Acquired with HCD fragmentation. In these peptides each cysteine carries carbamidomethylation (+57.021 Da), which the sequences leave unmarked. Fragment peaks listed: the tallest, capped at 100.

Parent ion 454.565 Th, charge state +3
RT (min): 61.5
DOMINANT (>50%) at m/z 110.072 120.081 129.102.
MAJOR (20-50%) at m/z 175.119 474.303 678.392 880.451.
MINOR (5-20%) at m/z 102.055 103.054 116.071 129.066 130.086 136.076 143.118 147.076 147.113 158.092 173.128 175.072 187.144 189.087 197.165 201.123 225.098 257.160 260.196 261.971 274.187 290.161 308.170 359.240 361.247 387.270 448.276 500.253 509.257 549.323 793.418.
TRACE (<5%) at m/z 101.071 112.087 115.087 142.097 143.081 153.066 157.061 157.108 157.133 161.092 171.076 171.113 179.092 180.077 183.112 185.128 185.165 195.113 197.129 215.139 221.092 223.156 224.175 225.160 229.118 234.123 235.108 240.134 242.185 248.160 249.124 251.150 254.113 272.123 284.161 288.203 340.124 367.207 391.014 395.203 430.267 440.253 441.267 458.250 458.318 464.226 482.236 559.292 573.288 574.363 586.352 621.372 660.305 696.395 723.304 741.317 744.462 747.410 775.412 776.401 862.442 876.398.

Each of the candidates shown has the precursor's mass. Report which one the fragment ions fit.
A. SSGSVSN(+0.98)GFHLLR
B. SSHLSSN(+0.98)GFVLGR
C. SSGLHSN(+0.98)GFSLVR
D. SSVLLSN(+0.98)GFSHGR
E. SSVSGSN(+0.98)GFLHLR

The answer is C. The b and y ion matches total 3 for A, 2 for B, 12 for C, 2 for D and 3 for E.

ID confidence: almost certain
Peak assignments:
imm. H	110.072
imm. R-NH3	112.087
imm. F	120.081
int. GL-CO	143.118
a2	147.076
b2-H2O	157.061
y1-H2O	157.108
y1-NH3	158.092
int. GL	171.113
int. SL-CO	173.128
b2	175.072
y1	175.119
int. SL-H2O	183.112
int. SL	201.123
int. LH-CO	223.156
int. HS	225.098
int. FS	235.108
int. LH	251.150
y2-NH3	257.160
y2	274.187
int. GLH	308.170
int. HSN(+0.98)	340.124
y3	387.270
int. SGLH	395.203
b5-H2O	464.226
y4	474.303
b5	482.236
y9-H2O²⁺	500.253
y9²⁺	509.257
y5	621.372
y6	678.392
b8-H2O	723.304
b8	741.317
y7-H2O	775.412
y7-NH3	776.401
y7	793.418
y8-H2O	862.442
y8	880.451